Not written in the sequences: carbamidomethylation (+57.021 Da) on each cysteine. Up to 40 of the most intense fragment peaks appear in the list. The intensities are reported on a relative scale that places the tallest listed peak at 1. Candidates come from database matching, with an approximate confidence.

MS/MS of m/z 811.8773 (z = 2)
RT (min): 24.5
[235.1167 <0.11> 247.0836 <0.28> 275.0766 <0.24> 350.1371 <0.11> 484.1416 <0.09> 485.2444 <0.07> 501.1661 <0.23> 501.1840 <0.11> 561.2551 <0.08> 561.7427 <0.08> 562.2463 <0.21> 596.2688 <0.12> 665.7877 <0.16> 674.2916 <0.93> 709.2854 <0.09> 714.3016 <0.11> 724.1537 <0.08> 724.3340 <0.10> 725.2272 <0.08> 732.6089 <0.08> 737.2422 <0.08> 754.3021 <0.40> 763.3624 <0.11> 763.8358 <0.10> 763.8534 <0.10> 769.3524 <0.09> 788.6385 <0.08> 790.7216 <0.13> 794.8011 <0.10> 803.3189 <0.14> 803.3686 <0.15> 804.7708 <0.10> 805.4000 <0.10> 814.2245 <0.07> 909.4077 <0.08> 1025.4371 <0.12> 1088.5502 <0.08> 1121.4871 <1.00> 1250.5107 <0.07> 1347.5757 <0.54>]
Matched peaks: [(763.3624, "y12++"), (235.1167, "b2+ +PH"), (803.3686, "parent-NH3++")]
Proposed sequence: PHDWDQSNQLQVR (confidence 50%); or none of these (confidence 50%)
Observed mass: 1621.740 Da

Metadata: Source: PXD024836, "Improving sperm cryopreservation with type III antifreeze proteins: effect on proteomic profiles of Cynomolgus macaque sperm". The sample: organism: Macaca fascicularis; material: sperm. The proteins were cleaved with trypsin. Instrument = timsTOF Pro.